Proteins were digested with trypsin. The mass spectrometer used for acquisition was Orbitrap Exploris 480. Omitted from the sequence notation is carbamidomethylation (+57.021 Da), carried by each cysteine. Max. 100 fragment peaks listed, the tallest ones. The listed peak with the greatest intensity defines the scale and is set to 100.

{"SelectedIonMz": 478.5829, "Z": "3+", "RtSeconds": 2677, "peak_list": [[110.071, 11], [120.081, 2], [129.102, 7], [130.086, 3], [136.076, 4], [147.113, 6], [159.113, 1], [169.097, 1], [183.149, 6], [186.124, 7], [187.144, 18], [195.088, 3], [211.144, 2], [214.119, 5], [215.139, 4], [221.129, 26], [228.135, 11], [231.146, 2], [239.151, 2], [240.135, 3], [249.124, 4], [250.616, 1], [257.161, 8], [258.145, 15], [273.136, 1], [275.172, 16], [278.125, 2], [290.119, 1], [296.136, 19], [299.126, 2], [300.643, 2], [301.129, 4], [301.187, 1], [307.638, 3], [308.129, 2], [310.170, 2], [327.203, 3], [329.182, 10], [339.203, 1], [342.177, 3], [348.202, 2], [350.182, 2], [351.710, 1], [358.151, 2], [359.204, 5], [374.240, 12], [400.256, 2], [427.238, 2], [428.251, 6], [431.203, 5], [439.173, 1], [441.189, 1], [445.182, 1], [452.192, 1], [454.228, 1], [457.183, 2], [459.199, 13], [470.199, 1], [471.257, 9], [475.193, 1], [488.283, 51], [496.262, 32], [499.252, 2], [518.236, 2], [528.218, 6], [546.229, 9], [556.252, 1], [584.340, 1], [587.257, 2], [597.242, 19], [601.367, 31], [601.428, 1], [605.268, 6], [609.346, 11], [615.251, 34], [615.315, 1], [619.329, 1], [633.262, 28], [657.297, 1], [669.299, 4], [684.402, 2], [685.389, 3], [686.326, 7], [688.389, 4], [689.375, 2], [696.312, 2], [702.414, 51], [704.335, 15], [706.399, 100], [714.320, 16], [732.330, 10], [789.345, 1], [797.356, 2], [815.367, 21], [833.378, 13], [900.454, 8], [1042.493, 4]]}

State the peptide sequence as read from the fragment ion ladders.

Taking the precursor at m/z 478.5829 with its charge of 3+, we get a neutral mass of 1432.727 Da.

y-ion series, C-terminus onward, starting at 19.018 (water plus a proton):
y1 147.113: +128.095 = K
y2 275.172: +128.059 = Q
y3 374.240: +99.068 = V
y4 488.283: +114.043 = N
y5 601.367: +113.084 = L/I
y6 702.414: +101.047 = T
MH+ exceeds the last y ion by 731.32, corresponding to an unresolved gap

Stepping through the b ions from the N-terminus, beginning from a proton (1.007):
b? 296.136: +295.129 = an unresolved gap
b? 459.199: +163.063 = Y
b? 546.229: +87.030 = S
b? 633.262: +87.033 = S
b? 732.330: +99.068 = V
b? 833.378: +101.048 = T

Partial sequence: <295.129>YSSVTLNVQK. Any L could be I.

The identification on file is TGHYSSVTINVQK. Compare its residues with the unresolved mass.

295.129 = TGH (calculated 295.128)
The peptide's calculated mass is 1432.731 Da.

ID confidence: very strong, 99%
Fragment matches: {"110.071": "imm(H)", "129.102": "y1-18", "130.086": "y1-17", "136.076": "imm(Y)", "147.113": "y1", "186.124": "internal-NV-28", "187.144": "internal-TI-28", "195.088": "internal-GH", "214.119": "internal-NV", "215.139": "internal-TI", "228.135": "internal-IN", "257.161": "y2-18", "258.145": "y2-17", "273.136": "internal-HY-28", "275.172": "y2", "278.125": "b3-18", "296.136": "b3", "301.129": "internal-HY", "301.187": "y5^2+", "308.129": "b6-18^2+", "327.203": "internal-INV", "329.182": "internal-TIN", "342.177": "internal-NVQ", "351.710": "y6^2+", "358.151": "internal-GHY", "374.240": "y3", "428.251": "internal-VTIN", "431.203": "a4", "441.189": "b4-18", "445.182": "internal-GHYS", "459.199": "b4", "471.257": "y4-17", "475.193": "internal-HYSS", "488.283": "y4", "518.236": "a5", "528.218": "b5-18", "546.229": "b5", "584.340": "y5-17", "601.367": "y5", "605.268": "a6", "615.251": "b6-18", "633.262": "b6", "684.402": "y6-18", "685.389": "y6-17", "702.414": "y6", "704.335": "a7", "714.320": "b7-18", "732.330": "b7", "815.367": "b8-18", "833.378": "b8", "1042.493": "b10-18"}